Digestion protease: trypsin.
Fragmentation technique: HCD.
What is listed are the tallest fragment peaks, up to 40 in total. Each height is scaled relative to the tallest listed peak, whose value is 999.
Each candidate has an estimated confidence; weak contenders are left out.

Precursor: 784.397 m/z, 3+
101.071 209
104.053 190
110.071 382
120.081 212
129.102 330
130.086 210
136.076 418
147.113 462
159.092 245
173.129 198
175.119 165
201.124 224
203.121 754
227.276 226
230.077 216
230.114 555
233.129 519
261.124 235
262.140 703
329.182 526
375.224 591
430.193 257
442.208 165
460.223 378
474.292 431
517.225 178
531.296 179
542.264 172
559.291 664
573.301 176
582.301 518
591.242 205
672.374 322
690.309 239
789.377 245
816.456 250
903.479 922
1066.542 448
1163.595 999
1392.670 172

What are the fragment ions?
147.11: y1 +K; 262.14: y2 +D; 375.22: y3 +I; 474.29: y4 +V; 903.48: y8; 1066.54: y9 +Y; 1163.60: y10 +P; 582.30: y10²⁺; 1392.67: y12 +ND; 460.22: b4; 559.29: b5 +V; 672.37: b6 +I; 129.10: y1-H2O; 130.09: y1-NH3; 573.30: y10-H2O²⁺; 442.21: b4-H2O; 542.26: b5-NH3; 203.12: a2; 531.30: a5; 173.13: internal-VT-CO; 201.12: internal-VT; 230.08: internal-ND; 230.11: internal-TQ; 233.13: internal-PY-CO; 261.12: internal-PY; 329.18: internal-VTQ; 430.19: internal-TVND; 591.24: internal-PYSDQ; 690.31: internal-PYSDQV; 101.07: immonium Q; 104.05: immonium M; 136.08: immonium Y

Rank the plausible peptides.
MVTQVISTVNDPYSDQVVIDK
Match probability: 0.99
Other candidates: nothing close

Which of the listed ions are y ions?
y1, y2, y3, y4, y8, y9, y10 and y12.

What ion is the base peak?
m/z 1163.595 is identified as y10, representing the last 10 residues (PYSDQVVIDK), charge 1+.

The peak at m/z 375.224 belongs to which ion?
m/z 375.224 is due to y3, that is, the last 3 residues (IDK), charge 1+.

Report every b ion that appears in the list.
b4, b5 and b6.